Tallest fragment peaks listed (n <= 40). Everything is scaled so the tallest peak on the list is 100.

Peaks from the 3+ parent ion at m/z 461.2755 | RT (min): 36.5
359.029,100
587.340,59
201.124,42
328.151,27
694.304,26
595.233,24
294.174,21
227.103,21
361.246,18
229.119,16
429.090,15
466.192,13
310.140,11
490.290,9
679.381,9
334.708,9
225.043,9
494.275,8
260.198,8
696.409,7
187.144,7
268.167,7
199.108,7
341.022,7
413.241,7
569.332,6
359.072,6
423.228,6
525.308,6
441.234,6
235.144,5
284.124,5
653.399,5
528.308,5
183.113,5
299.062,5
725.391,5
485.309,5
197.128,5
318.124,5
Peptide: (+43.01)-KKEVPAVPETLK (prob. 0.40)
Neutral mass: 1380.805 Da
Peak assignments:
260.198 y2
268.167 internal-VPA
294.174 y5++
310.140 internal-PET-H2O
328.151 internal-PET
334.708 y6-H2O++
361.246 y3
441.234 internal-PETL
490.290 y4
528.308 b4
569.332 y5-H2O
587.340 y5
679.381 b6-NH3
696.409 b6

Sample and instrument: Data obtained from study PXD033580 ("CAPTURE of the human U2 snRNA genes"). organism=Homo sapiens. Recorded for this sample: strain: HEK293 stably expressing dCas9BAP and BirA; material: crosslinked chromatin; treatment: no guide (dCas9 alone); extract: streptavidin pull-down of biotinylated dCas9 (CAPTURE). Digest: trypsin. MS2 spectra: HCD, acquired on Q Exactive.